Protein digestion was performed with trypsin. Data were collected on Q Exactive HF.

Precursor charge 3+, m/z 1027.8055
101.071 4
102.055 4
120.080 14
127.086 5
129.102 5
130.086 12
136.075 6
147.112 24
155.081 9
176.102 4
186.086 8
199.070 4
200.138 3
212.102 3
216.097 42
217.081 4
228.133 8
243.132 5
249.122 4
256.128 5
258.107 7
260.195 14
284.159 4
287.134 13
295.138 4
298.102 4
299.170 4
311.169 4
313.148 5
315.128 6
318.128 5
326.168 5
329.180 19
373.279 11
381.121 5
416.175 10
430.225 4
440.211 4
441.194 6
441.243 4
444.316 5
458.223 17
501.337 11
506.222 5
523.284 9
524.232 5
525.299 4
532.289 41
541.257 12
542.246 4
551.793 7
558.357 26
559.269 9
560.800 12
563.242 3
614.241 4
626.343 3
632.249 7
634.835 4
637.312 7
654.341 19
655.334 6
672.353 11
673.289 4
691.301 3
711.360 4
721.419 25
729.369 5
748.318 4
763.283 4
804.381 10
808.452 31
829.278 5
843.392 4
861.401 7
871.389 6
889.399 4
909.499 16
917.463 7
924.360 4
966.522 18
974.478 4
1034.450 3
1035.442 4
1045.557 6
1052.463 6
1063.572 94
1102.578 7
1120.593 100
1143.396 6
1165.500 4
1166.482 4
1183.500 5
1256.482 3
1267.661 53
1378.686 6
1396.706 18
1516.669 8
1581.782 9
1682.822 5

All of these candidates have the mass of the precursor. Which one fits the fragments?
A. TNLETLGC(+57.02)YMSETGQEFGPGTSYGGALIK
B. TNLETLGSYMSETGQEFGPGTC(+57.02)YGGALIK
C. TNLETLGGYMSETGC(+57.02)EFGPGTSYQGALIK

Choice A, TNLETLGC(+57.02)YMSETGQEFGPGTSYGGALIK. Series b and y, matched ions: 27 for A, 13 for B and 11 for C.

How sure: 90%
Peak identities:
- immonium Q, 101.07
- immonium E, 102.06
- immonium F, 120.08
- GP-CO internal, 127.09
- y1-H2O, 129.10
- y1-NH3, 130.09
- immonium Y, 136.08
- y1, 147.11
- GP internal, 155.08
- GQ internal, 186.09
- b2-NH3, 199.07
- NL-CO internal, 200.14
- GPG internal, 212.10
- b2, 216.10
- SE internal, 217.08
- NL internal, 228.13
- LE internal, 243.13
- PGT internal, 256.13
- QE internal, 258.11
- y2, 260.20
- TGQ internal, 287.13
- GGAL internal, 299.17
- b3-H2O, 311.17
- GPGT internal, 313.15
- GQE internal, 315.13
- SET internal, 318.13
- b3, 329.18
- y3, 373.28
- GC(+57.02)Y internal, 381.12
- ETGQ internal, 416.18
- a4, 430.23
- b4-H2O, 440.21
- b4-NH3, 441.19
- y4, 444.32
- b4, 458.22
- y5, 501.34
- PGTSY internal, 506.22
- y11-H2O++, 523.28
- y11++, 532.29
- b5-H2O, 541.26
- b5-NH3, 542.25
- y12-H2O++, 551.79
- y6, 558.36
- b5, 559.27
- y12++, 560.80
- PGTSYG internal, 563.24
- b6-H2O, 654.34
- b6, 672.35
- b7-H2O, 711.36
- y7, 721.42
- b7, 729.37
- y8, 808.45
- b8-H2O, 871.39
- b8, 889.40
- y9, 909.50
- y10, 966.52
- b9-H2O, 1034.45
- b9-NH3, 1035.44
- y11-H2O, 1045.56
- b9, 1052.46
- y11, 1063.57
- y12-H2O, 1102.58
- y12, 1120.59
- b10-H2O, 1165.50
- b10-NH3, 1166.48
- b10, 1183.50
- y13, 1267.66
- y14-H2O, 1378.69
- y14, 1396.71
- y16, 1581.78
- y17, 1682.82